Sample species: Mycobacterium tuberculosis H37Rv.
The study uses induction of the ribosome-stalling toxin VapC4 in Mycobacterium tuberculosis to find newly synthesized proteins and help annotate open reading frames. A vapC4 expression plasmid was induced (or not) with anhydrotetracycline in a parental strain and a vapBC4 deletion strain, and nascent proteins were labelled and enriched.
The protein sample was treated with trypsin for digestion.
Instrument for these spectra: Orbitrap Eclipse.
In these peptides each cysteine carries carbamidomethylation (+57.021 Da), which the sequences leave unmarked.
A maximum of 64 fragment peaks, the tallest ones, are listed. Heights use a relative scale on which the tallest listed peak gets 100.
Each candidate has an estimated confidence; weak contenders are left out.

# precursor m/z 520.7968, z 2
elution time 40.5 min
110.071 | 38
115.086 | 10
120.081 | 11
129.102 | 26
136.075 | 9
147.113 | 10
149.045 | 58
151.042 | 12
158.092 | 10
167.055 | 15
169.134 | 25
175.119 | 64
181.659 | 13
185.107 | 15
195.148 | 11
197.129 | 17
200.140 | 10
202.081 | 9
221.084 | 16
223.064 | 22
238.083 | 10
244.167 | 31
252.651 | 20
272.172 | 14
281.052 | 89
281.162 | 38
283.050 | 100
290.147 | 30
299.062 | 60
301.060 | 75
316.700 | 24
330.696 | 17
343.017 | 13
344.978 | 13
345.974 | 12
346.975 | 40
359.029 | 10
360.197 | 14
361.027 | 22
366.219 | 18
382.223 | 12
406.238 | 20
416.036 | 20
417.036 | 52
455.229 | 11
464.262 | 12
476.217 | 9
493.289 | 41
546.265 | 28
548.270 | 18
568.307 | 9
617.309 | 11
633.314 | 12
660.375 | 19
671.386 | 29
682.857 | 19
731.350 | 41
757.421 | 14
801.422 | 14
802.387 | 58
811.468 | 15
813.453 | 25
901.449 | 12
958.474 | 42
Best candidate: QVAAPITGGAR (0.90)
PTMs: none; Molecular formula: C44H77N15O14; Calculated mass: 1039.5774 Da; Precursor error: +1.5 ppm; Intensity explained: 12%; Bonds covered: 4 of 10; From protein: Possible osmoprotectant (Glycine betaine/carnitine/choline/L-proline) transport integral membrane protein ABC transporter ProW (proW, O69723); Protein positions: 219-229; Protein's organism: Mycobacterium tuberculosis; Order taken from the database: Q1-V2, P5-T7, G8-A10
Peak annotations: 175.119 y(1), 360.197 y(4), 671.386 y(7), 813.453 y(9), 158.092 y(1)-NH3, 281.162 b(3)-H2O, 200.140 a(2)